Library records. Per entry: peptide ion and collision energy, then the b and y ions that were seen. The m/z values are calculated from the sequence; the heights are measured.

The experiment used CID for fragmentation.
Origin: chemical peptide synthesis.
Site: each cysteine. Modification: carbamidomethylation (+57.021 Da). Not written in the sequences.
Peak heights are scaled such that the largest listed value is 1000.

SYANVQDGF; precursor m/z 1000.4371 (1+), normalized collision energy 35
	322.140/20 <b3>
	436.183/110 <b4>
	466.193/730 <y4>
	535.251/930 <b5>
	565.262/260 <y5>
	663.310/440 <b6>
	679.305/340 <y6>
	750.342/550 <y7>
	778.337/1000 <b7>
	835.358/350 <b8>
	913.405/20 <y8>

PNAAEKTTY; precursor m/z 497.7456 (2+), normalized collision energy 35
	182.081/308 <y1>
	212.103/667 <b2>
	256.639/26 <y4^2>
	283.129/654 <y2>
	306.161/26 <b6^2>
	321.161/13 <y5^2>
	354.177/205 <b4>
	356.679/38 <y6^2>
	384.177/115 <y3>
	392.198/38 <y7^2>
	407.209/385 <b8^2>
	449.219/51 <y8^2>
	483.220/500 <b5>
	512.271/205 <y4>
	611.315/205 <b6>
	641.314/487 <y5>
	712.351/680 <y6>
	783.388/1000 <y7>
	813.410/346 <b8>
	897.431/244 <y8>

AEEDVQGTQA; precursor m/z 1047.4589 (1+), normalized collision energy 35
	330.130/10 <b3>
	445.157/40 <b4>
	504.241/330 <y5>
	544.225/180 <b5>
	603.310/90 <y6>
	672.284/440 <b6>
	718.337/40 <y7>
	729.305/150 <b7>
	830.353/670 <b8>
	847.379/120 <y8>
	958.411/1000 <b9>
	976.422/10 <y9>

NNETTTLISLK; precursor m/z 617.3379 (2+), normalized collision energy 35
	229.093/230 <b2>
	260.197/50 <y2>
	347.229/670 <y3>
	358.136/300 <b3>
	459.183/110 <b4>
	460.313/280 <y4>
	503.295/10 <y9^2>
	560.231/110 <b5>
	573.397/160 <y5>
	661.279/20 <b6>
	674.445/250 <y6>
	774.363/60 <b7>
	775.492/460 <y7>
	876.540/1000 <y8>
	887.447/200 <b8>
	974.479/30 <b9>
	1005.583/570 <y9>
	1087.563/30 <b10>

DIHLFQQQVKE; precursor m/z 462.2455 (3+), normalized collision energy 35
	148.060/274 <y1>
	183.592/32 <b3^2>
	229.118/129 <b2>
	240.134/48 <b4^2>
	252.145/48 <y4^2>
	276.155/500 <y2>
	313.668/97 <b5^2>
	316.174/177 <y5^2>
	366.177/81 <b3>
	375.224/855 <y3>
	377.698/726 <b6^2>
	380.203/226 <y6^2>
	441.727/919 <b7^2>
	453.738/113 <y7^2>
	479.261/129 <b4>
	503.282/936 <y4>
	505.756/758 <b8^2>
	510.280/32 <y8^2>
	555.291/500 <b9^2>
	578.809/791 <y9^2>
	619.338/1000 <b10^2>
	626.330/403 <b5>
	631.341/807 <y5>
	754.388/339 <b6>
	759.400/32 <y6>
	882.447/65 <b7>
	1010.505/65 <b8>
	1109.574/355 <b9>

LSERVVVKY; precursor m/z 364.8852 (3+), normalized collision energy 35
	182.081/20 <y1>
	201.123/80 <b2>
	254.660/10 <y4^2>
	293.171/20 <b5^2>
	310.176/10 <y2>
	342.706/30 <b6^2>
	382.245/10 <y6^2>
	409.245/70 <y3>
	446.766/410 <y7^2>
	490.282/1000 <y8^2>
	508.313/20 <y4>
	585.336/10 <b5>

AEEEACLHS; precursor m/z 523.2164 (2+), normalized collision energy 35
	201.087/440 <b2>
	243.109/230 <y2>
	258.615/20 <y4^2>
	294.134/40 <y5^2>
	330.130/170 <b3>
	356.193/220 <y3>
	358.655/20 <y6^2>
	423.177/450 <y7^2>
	459.172/430 <b4>
	470.695/380 <b8^2>
	487.698/190 <y8^2>
	516.224/490 <y4>
	530.209/30 <b5>
	587.261/520 <y5>
	690.240/100 <b6>
	716.303/370 <y6>
	803.324/100 <b7>
	845.346/1000 <y7>

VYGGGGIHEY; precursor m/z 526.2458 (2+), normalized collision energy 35
	182.081/20 <y1>
	263.139/230 <b2>
	320.160/40 <b3>
	377.182/10 <b4>
	434.203/10 <b5>
	435.709/30 <b9^2>
	448.183/50 <y3>
	476.712/110 <y9^2>
	604.309/30 <b7>
	618.288/20 <y5>
	675.310/40 <y6>
	732.331/70 <y7>
	741.368/20 <b8>
	789.353/1000 <y8>
	870.410/20 <b9>
	952.416/60 <y9>

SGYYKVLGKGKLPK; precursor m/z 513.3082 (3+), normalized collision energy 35
	244.166/182 <y2>
	271.687/36 <y5^2>
	300.145/36 <b5^2>
	308.124/273 <b3>
	335.734/73 <y6^2>
	357.250/91 <y3>
	364.245/127 <y7^2>
	406.221/36 <b7^2>
	420.787/127 <y8^2>
	470.321/200 <y9^2>
	471.187/255 <b4>
	485.345/164 <y4>
	498.779/73 <b9^2>
	527.290/55 <b10^2>
	534.369/273 <y10^2>
	542.366/473 <y5>
	591.338/327 <b11^2>
	599.282/109 <b5>
	615.900/818 <y11^2>
	647.880/636 <b12^2>
	670.461/91 <y6>
	696.406/527 <b13^2>
	697.432/1000 <y12^2>
	698.351/473 <b6>
	725.943/400 <y13^2>
	727.482/309 <y7>
	811.435/291 <b7>
	840.567/73 <y8>
	868.456/182 <b8>
	939.635/55 <y9>
	996.551/36 <b9>
	1181.668/18 <b11>

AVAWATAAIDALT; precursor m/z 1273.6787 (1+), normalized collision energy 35
	671.351/40 <b7>
	742.388/90 <b8>
	775.420/10 <y8>
	855.472/200 <b9>
	970.499/150 <b10>
	1032.536/20 <y10>
	1041.536/550 <b11>
	1103.573/10 <y11>
	1154.620/1000 <b12>